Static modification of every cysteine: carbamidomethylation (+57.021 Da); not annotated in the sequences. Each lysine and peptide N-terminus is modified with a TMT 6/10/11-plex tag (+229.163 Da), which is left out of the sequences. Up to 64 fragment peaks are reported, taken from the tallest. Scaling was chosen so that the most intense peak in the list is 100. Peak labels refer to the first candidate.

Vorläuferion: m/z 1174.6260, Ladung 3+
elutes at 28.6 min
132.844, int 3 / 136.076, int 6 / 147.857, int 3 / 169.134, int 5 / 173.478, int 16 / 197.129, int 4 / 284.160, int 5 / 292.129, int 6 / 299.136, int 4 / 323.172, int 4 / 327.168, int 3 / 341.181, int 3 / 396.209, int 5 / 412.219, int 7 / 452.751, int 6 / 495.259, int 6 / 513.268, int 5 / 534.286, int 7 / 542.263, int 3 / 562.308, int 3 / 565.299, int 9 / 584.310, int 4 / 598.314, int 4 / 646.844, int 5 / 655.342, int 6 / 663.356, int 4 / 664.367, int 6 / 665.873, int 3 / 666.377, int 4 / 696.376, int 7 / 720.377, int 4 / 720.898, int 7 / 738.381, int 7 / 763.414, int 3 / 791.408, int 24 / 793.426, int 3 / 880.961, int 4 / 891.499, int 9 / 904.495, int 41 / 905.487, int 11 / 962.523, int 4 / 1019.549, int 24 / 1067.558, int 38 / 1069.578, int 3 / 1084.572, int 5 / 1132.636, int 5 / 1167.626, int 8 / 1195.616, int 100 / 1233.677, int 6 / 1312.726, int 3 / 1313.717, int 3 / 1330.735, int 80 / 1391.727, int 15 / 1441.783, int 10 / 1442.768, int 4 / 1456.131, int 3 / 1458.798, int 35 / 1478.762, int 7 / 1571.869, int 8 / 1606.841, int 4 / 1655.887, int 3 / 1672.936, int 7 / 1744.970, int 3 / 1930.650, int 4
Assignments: {"136.076": "imm(Y)", "169.134": "PV-CO internal", "197.129": "PV internal", "284.160": "PVS internal", "292.129": "YQ internal", "327.168": "QPT internal", "341.181": "PVSG internal", "412.219": "QPVS internal", "513.268": "PVSGAT internal", "562.308": "b(4)", "565.299": "y(5)", "663.356": "b(5)", "664.367": "y(6)", "665.873": "y(13)²⁺", "666.377": "y(13)²⁺ isotope", "720.377": "b(6)", "720.898": "y(14)-H2O²⁺", "763.414": "a(7)", "791.408": "b(7)", "891.499": "y(8)", "904.495": "b(8)", "962.523": "y(9)", "1019.549": "y(10)", "1067.558": "b(9)", "1132.636": "y(11)", "1167.626": "a(10)", "1195.616": "b(10)", "1233.677": "y(12)", "1312.726": "y(13)-H2O", "1313.717": "y(13)-NH3", "1330.735": "y(13)", "1391.727": "b(12)", "1441.783": "y(14)-NH3", "1458.798": "y(14)", "1478.762": "b(13)", "1571.869": "y(15)", "1606.841": "b(15)", "1655.887": "y(16)-NH3", "1672.936": "y(16)"}
Peptide call: GTSSTGALYQPVSGATAATIQPTIGAVQVTTSTR
Reliability: 99%
Calculated monoisotopic mass: 3520.8576 Da | Matched intensity: 80% | Cleavages seen: 21 of 33

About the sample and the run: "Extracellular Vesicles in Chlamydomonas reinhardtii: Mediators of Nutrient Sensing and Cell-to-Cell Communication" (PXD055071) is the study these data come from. The sample was sourced from Chlamydomonas reinhardtii. Proteins were digested with trypsin. Fragmentation: HCD; instrument: Orbitrap Fusion.